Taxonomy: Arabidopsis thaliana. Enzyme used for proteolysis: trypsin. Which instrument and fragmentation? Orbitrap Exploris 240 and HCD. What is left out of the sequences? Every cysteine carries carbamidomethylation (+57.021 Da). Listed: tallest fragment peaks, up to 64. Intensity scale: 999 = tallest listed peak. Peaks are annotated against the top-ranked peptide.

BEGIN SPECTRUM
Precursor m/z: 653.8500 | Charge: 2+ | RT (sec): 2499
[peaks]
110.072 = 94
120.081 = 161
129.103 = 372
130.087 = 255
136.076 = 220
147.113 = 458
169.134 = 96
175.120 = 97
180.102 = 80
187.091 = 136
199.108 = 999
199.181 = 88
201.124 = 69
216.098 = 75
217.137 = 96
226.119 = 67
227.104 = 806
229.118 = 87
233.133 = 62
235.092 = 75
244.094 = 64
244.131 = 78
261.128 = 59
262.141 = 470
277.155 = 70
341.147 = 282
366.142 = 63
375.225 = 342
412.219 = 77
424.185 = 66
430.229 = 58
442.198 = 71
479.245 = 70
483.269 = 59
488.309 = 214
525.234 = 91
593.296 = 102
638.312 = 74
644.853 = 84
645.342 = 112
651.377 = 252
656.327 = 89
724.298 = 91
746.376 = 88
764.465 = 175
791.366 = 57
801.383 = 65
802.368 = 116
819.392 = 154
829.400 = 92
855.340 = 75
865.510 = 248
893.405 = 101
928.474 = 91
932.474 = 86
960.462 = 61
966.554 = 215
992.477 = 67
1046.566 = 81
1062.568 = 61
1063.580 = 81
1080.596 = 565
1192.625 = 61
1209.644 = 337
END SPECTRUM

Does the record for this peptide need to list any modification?
No, nothing to report.

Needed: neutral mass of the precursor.
1305.685 Da = 2 × (m/z − 1.00728).

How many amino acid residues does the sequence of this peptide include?
Length: 11 residues.

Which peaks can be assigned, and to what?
[(147.113, "y(1)"), (262.141, "y(2)"), (375.225, "y(3)"), (488.309, "y(4)"), (651.377, "y(5)"), (764.465, "y(6)"), (865.510, "y(7)"), (966.554, "y(8)"), (1080.596, "y(9)"), (1209.644, "y(10)"), (227.104, "b(2)"), (341.147, "b(3)"), (442.198, "b(4)"), (656.327, "b(6)"), (819.392, "b(7)"), (932.474, "b(8)"), (129.103, "y(1)-18"), (130.087, "y(1)-17"), (244.131, "y(2)-18"), (1063.580, "y(9)-17"), (1192.625, "y(10)-17"), (424.185, "b(4)-18"), (525.234, "b(5)-18"), (638.312, "b(6)-18"), (801.383, "b(7)-18"), (802.368, "b(7)-17"), (199.108, "a(2)"), (645.342, "precursor-17^2"), (201.124, "internal LD-28"), (216.098, "internal NT"), (229.118, "internal LD"), (244.094, "internal EN"), (277.155, "internal LY"), (430.229, "internal NTTL"), (136.076, "imm. Y")]

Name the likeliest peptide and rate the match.
PENTTLYILDK
Assignment confidence: 0.99
Alternatives: n/a